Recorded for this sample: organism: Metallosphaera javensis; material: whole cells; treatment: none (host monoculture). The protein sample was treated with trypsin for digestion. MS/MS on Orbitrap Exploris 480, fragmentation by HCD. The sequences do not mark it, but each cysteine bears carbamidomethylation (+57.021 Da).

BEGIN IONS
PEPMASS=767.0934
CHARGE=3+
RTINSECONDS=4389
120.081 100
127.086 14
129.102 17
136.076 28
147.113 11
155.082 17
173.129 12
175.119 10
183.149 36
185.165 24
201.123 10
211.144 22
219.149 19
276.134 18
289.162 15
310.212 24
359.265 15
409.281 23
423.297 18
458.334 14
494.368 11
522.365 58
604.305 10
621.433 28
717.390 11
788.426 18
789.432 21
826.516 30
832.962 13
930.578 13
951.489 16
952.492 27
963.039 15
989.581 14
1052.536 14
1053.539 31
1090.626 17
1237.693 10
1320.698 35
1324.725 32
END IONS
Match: AGFVFLSLITYRPPKEFWK
Probability correct: 90%
Other possibilities: none in contention
Modifications: none | Chemical formula: C115H167N25O25 | Precursor error: +0.8 ppm | Intensity explained: 23% | Bond coverage: 4 of 18 | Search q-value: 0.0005 | Observed mass: 2298.258 Da | Order not fixed by the main ion series: A1-F3, F5-L6, S7-W18
What each peak is: 120.081: imm(F), 136.076: imm(Y), 276.134: b3, 129.102: y1-H2O, 963.039: y15²⁺, 832.962: y13²⁺, 147.113: y1